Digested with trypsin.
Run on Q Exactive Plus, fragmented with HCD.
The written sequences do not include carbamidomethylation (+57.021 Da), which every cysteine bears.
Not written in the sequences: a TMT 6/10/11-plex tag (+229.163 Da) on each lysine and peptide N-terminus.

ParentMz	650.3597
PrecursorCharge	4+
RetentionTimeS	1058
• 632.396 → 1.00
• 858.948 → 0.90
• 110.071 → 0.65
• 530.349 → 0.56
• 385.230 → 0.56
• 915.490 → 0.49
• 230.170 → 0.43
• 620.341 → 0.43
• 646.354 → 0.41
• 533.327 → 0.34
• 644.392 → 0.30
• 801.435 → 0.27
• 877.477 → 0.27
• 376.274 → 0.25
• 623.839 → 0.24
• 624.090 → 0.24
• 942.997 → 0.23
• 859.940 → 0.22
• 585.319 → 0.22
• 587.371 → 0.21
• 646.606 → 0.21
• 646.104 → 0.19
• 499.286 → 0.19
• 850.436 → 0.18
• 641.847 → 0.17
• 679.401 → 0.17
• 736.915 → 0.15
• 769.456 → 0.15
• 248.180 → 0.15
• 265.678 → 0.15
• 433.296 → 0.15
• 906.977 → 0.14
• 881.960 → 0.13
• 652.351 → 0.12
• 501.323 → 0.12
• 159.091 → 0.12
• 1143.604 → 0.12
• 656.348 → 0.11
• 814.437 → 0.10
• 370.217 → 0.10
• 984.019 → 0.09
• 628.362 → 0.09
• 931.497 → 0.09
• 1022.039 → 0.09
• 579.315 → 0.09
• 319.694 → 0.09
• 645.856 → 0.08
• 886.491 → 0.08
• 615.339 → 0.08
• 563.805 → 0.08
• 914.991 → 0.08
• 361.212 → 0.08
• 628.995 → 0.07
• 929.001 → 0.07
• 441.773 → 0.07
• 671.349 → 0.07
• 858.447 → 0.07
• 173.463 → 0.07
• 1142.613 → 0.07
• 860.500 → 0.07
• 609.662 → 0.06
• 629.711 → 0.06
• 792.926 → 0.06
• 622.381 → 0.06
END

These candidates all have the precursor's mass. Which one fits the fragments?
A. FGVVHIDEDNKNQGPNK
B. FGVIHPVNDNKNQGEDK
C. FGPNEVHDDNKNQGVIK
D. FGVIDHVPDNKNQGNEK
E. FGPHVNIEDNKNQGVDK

A - FGVVHIDEDNKNQGPNK. Totals of matched b and y ions: 21 for A, 3 for B, 1 for C, 4 for D and 1 for E.

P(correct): 99%
Marked peaks: 110.071 -> imm. H; 230.170 -> whole tag; 376.274 -> y1; 385.230 -> b5^2; 441.773 -> b6^2; 499.286 -> b7^2; 533.327 -> b3; 563.805 -> b8^2; 587.371 -> y3; 609.662 -> b12^3; 622.381 -> y7^2; 632.396 -> b4; 644.392 -> y4; 645.856 -> p-18^4; 646.104 -> p-17^4; 646.354 -> p-17^4 isotope; 646.606 -> p-17^4 2nd isotope; 652.351 -> b13^3; 656.348 -> y13^3; 679.401 -> y8^2; 736.915 -> y9^2; 769.456 -> b5; 792.926 -> y10-17^2; 801.435 -> y10^2; 850.436 -> y11-17^2; 858.948 -> y11^2; 886.491 -> y6; 906.977 -> y12-17^2; 915.490 -> y12^2; 984.019 -> y13^2